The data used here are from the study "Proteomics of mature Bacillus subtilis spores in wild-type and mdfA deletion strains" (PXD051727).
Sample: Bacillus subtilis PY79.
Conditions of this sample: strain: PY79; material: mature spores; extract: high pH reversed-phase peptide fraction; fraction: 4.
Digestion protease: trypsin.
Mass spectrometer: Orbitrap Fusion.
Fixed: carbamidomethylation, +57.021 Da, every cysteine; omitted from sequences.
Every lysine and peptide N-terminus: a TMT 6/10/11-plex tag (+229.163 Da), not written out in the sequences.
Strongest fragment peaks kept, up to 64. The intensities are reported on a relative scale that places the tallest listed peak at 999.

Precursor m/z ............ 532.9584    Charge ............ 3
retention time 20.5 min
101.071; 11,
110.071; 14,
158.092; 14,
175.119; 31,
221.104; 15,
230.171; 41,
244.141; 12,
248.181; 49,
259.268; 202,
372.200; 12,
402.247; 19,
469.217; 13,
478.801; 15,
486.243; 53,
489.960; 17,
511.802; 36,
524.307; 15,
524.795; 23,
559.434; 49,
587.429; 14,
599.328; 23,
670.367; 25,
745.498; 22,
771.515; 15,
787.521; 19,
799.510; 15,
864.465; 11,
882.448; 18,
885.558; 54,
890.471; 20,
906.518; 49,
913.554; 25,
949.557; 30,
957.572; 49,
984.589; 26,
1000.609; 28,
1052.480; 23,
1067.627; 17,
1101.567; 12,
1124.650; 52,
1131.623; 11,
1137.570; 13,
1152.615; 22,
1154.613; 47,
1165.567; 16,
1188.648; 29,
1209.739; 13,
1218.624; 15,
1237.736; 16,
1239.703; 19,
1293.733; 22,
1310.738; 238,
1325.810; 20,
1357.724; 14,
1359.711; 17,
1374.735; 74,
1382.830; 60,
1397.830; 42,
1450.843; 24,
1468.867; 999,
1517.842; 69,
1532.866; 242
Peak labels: 175.119 [y1], 402.247 [y4], 587.429 [b1], 524.795 [b5++], 158.092 [y1-NH3], 670.367 [y7-CH4SO], 799.510 [b3-CH4SO], 913.554 [b4-CH4SO], 984.589 [b5-CH4SO], 1131.623 [b6-CH4SO], 1188.648 [b7-CH4SO], 559.434 [a1], 230.171 [whole tag]
Top hit: KM[+15.9949]ENAM[+15.9949]GLGR
Confidence in the match: fairly confident, 90%
Elemental formula: C60[13C]8H119N17[15N]2O20S2
Calculated monoisotopic mass: 1595.8529 Da
Error: +0.3 ppm
Explained intensity: 10%
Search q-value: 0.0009
From protein: Tryptophan--tRNA ligase (trpS, P21656)
Precursor neutral mass: 1595.853 Da